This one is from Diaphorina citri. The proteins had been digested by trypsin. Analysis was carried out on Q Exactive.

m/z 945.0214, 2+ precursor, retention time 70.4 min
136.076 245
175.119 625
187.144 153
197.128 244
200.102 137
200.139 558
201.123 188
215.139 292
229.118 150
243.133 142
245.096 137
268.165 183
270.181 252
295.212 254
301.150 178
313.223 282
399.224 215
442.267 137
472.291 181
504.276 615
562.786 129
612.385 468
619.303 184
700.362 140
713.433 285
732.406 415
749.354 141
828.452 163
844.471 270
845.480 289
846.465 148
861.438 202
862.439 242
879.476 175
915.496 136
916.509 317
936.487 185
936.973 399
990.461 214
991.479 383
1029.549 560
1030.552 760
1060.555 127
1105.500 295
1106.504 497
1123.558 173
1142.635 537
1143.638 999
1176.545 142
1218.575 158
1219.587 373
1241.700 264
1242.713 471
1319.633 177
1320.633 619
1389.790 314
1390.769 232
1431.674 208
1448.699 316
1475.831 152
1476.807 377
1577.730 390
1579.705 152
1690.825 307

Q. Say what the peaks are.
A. y_1+ at 175.119, y_5+ at 612.385, y_6+ at 713.433, y_7+ at 844.471, y_9+ at 1029.549, y_10+ at 1142.635, y_11+ at 1241.700, b_2+ at 215.139, y_16-H2O++ at 879.476, b_2-H2O+ at 197.128, b_3-H2O+ at 268.165, a_2+ at 187.144, internal TAQ at 301.150, y_7+ iso1 at 845.480

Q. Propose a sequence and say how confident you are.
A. ITAQSFVINAMTPVLQR
Match confidence: 99%
Probably mixed in: AKLEQTLDELEDSLER/2 at m/z 944.98, with b_2+ at 200.139, b_3+ at 313.223, b_4+ at 442.267, y_4+ at 504.276, y_5+ at 619.303, y_9+ at 1105.500, y_11+ at 1319.633